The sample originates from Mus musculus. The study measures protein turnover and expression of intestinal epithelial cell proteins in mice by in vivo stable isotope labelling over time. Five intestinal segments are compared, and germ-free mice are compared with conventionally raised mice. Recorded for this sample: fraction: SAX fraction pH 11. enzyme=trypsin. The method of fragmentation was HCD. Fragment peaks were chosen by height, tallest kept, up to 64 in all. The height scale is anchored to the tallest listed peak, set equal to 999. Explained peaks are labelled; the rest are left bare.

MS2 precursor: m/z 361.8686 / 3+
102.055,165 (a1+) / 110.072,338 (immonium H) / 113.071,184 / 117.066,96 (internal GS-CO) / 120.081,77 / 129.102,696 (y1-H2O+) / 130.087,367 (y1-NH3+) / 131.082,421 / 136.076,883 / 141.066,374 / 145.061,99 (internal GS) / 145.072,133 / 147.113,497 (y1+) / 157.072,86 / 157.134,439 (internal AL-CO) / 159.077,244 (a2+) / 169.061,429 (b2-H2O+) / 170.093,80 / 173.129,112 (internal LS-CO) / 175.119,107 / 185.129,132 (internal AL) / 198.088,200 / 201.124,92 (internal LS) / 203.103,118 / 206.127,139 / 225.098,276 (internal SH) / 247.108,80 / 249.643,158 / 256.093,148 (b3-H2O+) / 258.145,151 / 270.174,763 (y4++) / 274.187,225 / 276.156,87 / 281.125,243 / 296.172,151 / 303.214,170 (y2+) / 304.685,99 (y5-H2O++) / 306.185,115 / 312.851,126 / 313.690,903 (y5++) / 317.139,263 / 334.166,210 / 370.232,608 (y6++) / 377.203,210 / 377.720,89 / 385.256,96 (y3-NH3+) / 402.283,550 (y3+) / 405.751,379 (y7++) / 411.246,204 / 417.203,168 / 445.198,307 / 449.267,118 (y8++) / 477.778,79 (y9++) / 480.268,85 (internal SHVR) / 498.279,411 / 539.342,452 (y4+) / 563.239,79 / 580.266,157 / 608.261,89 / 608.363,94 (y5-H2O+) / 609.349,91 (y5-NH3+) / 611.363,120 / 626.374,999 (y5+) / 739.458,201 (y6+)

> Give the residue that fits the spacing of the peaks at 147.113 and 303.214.
The gap equals 156.101 and corresponds to arginine (R), which has a residue mass of 156.101.

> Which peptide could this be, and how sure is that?
EGSALSHVRK
Match confidence: 0.99

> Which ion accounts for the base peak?
Peak at m/z 626.374, assigned y5+: the last 5 residues (SHVRK), charge 1+.

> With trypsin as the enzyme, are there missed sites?
Count: 1. Location: after R9.

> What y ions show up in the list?
y1, y2, y3, y4, y5, y6, y7, y8 and y9.

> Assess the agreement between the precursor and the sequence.
The error is +0.7 ppm relative to the theoretical m/z of 361.8684.